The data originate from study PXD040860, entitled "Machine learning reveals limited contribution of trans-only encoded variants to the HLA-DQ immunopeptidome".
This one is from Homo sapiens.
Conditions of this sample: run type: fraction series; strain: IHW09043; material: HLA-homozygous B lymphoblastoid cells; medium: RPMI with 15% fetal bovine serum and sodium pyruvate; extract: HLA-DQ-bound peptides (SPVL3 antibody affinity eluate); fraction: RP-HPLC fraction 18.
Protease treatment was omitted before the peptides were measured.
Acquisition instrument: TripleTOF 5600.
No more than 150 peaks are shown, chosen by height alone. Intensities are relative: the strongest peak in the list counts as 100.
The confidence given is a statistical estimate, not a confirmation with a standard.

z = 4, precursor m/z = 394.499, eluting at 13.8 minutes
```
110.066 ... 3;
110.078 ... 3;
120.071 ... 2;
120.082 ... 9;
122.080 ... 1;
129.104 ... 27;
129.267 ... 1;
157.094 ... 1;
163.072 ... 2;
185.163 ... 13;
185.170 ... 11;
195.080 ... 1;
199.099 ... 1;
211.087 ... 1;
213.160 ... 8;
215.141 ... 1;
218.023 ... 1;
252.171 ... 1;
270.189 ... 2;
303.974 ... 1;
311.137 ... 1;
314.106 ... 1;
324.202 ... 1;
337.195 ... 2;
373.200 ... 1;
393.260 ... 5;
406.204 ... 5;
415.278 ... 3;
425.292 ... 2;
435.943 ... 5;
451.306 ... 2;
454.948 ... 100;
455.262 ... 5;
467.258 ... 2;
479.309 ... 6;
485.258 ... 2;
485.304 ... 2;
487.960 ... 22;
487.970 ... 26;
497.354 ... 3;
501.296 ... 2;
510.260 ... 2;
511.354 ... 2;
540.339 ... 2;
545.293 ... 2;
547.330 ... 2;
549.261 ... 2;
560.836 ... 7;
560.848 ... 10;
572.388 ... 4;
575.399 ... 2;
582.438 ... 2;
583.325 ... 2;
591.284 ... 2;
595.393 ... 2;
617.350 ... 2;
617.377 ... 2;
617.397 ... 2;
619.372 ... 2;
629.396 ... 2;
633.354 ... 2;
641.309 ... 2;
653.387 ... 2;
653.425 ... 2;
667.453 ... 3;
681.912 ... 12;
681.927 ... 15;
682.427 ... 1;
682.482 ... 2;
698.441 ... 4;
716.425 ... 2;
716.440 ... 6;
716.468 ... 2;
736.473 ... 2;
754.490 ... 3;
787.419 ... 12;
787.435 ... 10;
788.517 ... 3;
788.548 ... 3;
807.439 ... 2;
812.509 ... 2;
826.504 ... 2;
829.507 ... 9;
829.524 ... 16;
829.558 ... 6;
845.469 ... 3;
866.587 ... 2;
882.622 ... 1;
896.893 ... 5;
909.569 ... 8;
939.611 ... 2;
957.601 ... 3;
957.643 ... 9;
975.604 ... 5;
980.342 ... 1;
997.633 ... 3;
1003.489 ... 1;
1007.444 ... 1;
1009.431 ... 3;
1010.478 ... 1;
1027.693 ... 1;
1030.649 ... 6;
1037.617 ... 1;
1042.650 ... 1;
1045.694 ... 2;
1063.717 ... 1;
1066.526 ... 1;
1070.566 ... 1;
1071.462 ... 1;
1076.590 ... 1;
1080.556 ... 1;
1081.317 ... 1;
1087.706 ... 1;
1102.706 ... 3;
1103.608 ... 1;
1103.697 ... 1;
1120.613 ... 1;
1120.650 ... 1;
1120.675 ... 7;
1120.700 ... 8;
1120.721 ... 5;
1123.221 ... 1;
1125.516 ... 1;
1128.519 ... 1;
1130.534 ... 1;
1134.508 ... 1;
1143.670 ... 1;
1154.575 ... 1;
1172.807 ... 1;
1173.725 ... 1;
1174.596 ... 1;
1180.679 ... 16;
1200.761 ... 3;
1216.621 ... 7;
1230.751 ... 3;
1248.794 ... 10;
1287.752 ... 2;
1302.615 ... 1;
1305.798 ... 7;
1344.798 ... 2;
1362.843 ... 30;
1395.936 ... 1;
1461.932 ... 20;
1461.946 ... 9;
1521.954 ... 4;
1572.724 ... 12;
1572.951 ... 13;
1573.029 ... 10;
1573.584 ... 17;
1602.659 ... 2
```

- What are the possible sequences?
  {"IVGGKYKLVRKIGSG": "99%"}

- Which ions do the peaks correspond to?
  163.072: y2
185.163: a2
213.160: b2
252.171: b3-H2O
435.943: y12+++
454.948: y13+++
479.309: y9++
487.970: y14+++
497.354: int KLVR
560.848: y10++
617.377: y6
681.912: y13++
698.441: y7-H2O
716.440: y7
812.509: y8-NH3
829.524: y8
939.611: y9-H2O
957.643: y9
1120.675: y10
1230.751: y11-H2O
1248.794: y11
1305.798: y12
1344.798: y13-H2O
1362.843: y13